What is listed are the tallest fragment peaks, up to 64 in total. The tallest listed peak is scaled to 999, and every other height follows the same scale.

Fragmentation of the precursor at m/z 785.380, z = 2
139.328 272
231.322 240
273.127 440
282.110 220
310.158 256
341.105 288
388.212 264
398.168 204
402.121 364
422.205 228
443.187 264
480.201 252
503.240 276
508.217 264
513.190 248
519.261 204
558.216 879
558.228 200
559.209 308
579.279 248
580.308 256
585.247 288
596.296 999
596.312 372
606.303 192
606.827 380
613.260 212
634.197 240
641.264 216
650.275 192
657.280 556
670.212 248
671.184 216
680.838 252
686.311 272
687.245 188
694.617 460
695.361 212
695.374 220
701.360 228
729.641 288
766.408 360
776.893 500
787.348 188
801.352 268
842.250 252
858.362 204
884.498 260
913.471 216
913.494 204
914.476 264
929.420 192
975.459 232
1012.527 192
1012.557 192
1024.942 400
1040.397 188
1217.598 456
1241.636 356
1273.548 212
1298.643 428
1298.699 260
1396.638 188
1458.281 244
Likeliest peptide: [+57.0215]-VDGNDVFAVYNATK (prob. 0.70)
Precursor neutral mass: 1568.745 Da
Assigned peaks:
y5: 596.312
y6: 695.374
y7: 766.408
y8: 913.471
y9: 1012.557
y11: 1241.636
y12: 1298.643
b4: 443.187
b5: 558.216
b6: 657.280
y5-NH3: 579.279
y13-NH3: 1396.638
b8-NH3: 858.362

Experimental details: The material is from Homo sapiens. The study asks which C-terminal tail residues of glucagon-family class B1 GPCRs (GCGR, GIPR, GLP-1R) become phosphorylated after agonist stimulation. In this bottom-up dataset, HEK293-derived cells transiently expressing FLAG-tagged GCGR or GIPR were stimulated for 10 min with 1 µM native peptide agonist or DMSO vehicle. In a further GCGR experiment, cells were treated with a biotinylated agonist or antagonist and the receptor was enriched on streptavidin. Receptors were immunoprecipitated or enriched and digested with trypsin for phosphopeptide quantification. Recorded for this sample: strain: FreeStyle 293-F; material: cells; treatment: biotinylated GCGR antagonist; dose: 1 µM; time: 10 min. Proteolysis was carried out with trypsin.